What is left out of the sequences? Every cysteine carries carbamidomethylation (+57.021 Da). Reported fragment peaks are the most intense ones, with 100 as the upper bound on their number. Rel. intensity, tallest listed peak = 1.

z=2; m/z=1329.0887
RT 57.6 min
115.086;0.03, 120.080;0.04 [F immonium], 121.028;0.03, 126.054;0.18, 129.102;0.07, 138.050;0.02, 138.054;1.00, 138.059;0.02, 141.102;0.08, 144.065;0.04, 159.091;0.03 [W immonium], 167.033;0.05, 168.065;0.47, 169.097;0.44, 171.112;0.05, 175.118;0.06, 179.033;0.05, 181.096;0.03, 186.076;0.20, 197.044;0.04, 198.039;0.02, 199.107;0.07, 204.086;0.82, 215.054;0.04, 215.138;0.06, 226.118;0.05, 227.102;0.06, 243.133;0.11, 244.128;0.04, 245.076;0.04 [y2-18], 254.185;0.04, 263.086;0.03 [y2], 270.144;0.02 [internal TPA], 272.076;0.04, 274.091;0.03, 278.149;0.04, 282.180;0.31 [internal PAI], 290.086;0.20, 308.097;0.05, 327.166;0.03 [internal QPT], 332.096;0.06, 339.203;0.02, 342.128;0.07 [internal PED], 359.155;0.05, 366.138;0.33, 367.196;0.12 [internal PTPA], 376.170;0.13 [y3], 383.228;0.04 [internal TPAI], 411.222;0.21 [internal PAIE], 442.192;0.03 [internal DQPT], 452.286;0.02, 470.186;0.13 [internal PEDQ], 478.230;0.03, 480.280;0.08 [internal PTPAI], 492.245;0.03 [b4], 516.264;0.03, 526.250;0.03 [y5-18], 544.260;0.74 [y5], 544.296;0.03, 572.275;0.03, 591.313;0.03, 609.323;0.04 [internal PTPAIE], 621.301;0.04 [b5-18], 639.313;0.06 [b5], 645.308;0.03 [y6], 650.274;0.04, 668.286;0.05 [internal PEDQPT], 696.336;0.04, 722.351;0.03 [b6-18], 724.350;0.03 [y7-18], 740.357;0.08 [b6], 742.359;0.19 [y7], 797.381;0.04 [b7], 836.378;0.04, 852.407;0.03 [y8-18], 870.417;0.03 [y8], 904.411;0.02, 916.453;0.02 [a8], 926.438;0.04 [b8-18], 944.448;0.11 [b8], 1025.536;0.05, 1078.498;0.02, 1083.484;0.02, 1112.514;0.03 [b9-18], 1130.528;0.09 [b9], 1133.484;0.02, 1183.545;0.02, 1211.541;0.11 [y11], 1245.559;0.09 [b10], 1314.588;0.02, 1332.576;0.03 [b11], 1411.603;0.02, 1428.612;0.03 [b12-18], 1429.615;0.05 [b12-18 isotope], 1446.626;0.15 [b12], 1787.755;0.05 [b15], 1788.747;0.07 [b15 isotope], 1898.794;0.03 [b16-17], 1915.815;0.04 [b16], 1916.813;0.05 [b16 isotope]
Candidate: FTDKFTGFWDSNPEDQPTPAIES[Formyl]
Reliability: strong
PTMs: formylation on S23
Elemental formula: C120H165N27O42
Calculated mass: 2656.1605 Da
Mass error: +0.9 ppm
Cleavages seen: 15 of 22
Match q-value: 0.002
Protein match: Apolipoprotein C-III (Apoc3, P33622)
Position in protein: 77-99
Protein's organism: Mus musculus

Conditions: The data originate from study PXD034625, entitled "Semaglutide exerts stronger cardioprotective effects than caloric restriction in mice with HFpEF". Species sampled: Mus musculus. The sample: material: blood plasma. The digest was prepared with trypsin. Peptide fragmentation: HCD.